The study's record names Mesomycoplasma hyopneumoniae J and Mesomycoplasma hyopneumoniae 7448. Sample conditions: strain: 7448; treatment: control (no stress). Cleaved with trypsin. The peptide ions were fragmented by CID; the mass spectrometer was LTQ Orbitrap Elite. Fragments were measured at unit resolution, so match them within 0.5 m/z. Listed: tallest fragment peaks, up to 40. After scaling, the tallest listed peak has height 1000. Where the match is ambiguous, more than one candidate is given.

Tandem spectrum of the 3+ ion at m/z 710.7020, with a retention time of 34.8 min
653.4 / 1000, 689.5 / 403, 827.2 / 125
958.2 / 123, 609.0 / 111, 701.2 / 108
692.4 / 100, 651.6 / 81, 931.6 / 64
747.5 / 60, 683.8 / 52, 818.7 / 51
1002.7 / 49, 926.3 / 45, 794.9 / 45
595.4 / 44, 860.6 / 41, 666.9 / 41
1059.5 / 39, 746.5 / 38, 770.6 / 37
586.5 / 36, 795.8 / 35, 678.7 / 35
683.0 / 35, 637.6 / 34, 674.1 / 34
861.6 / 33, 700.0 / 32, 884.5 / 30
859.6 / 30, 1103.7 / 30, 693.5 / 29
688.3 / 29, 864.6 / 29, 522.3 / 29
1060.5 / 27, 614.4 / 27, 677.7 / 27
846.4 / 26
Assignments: 1059.5: y(8) | 692.4: y(11)^2+ +NPL | 770.6: y(12)^2+ +R | 827.2: y(13)^2+ +I | 884.5: y(14)^2+ +D | 958.2: y(15)^2+ +F | 747.5: b(6) | 653.4: b(11)^2+ | 864.6: b(14)^2+ +FM[+15.9949]K | 1060.5: y(8) iso1
Candidate: SKFDIRNPLSFFM[+15.9949]KNNR
Est. probability: 0.99
Chemical formula: C95H148N28O26S
Monoisotopic mass: 2129.0840 Da
Neutral mass: 2129.084 Da